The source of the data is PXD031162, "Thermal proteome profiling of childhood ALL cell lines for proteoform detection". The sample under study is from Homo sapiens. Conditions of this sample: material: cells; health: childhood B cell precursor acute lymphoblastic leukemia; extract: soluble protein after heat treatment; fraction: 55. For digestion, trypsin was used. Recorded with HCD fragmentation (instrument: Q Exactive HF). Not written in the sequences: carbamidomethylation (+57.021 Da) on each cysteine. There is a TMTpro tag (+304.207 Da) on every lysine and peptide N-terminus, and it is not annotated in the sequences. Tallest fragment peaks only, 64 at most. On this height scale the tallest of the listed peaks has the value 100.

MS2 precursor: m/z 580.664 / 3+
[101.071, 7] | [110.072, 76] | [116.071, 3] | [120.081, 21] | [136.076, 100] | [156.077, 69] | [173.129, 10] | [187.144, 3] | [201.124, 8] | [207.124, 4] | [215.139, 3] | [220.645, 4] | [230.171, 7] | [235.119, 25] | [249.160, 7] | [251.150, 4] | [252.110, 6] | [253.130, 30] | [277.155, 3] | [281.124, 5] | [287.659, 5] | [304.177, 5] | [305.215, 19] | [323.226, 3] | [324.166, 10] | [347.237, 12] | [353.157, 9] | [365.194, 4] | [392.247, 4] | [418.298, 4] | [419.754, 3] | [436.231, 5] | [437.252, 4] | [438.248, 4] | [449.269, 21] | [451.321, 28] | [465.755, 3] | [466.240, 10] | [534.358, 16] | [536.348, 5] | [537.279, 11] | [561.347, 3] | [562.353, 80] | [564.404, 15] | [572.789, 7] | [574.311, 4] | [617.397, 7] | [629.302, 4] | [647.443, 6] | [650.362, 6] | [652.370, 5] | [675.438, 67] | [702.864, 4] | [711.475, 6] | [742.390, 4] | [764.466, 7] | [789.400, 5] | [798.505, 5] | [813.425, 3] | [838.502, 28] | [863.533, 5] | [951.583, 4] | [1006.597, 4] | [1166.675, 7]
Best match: SGLIYLTNHIAPH (secure, 99%)
Calculated mass: 1738.9691 Da; Matched intensity: 74%; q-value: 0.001; Organism: Homo sapiens; Measured neutral mass: 1738.970 Da; Specificity: one end was not made by the enzyme; Order not fixed by the main ion series: T7-N8
Peaks accounted for:
[101.071, 7] unassigned | [110.072, 76] imm H | [116.071, 3] unassigned | [120.081, 21] unassigned | [136.076, 100] imm Y | [156.077, 69] y1+ | [173.129, 10] unassigned | [187.144, 3] int. LT-CO | [201.124, 8] unassigned | [207.124, 4] unassigned | [215.139, 3] int. LT | [220.645, 4] unassigned | [230.171, 7] unassigned | [235.119, 25] y2-H2O+ | [249.160, 7] int. IY-CO | [251.150, 4] int. HI | [252.110, 6] int. NH | [253.130, 30] y2+ | [277.155, 3] int. IY | [281.124, 5] unassigned | [287.659, 5] y5++ | [304.177, 5] unassigned | [305.215, 19] cleaved tag | [323.226, 3] unassigned | [324.166, 10] y3+ | [347.237, 12] unassigned | [353.157, 9] int. TNH | [365.194, 4] int. NHI | [392.247, 4] b1+ | [418.298, 4] unassigned | [419.754, 3] unassigned | [436.231, 5] int. NHIA | [437.252, 4] y4+ | [438.248, 4] unassigned | [449.269, 21] b2+ | [451.321, 28] unassigned | [465.755, 3] unassigned | [466.240, 10] int. LTNH | [534.358, 16] a3+ | [536.348, 5] unassigned | [537.279, 11] unassigned | [561.347, 3] unassigned | [562.353, 80] b3+ | [564.404, 15] unassigned | [572.789, 7] unassigned | [574.311, 4] y5+ | [617.397, 7] unassigned | [629.302, 4] unassigned | [647.443, 6] a4+ | [650.362, 6] unassigned | [652.370, 5] b9++ | [675.438, 67] b4+ | [702.864, 4] unassigned | [711.475, 6] unassigned | [742.390, 4] unassigned | [764.466, 7] unassigned | [789.400, 5] y7+ | [798.505, 5] unassigned | [813.425, 3] unassigned | [838.502, 28] b5+ | [863.533, 5] unassigned | [951.583, 4] b6+ | [1006.597, 4] unassigned | [1166.675, 7] b8+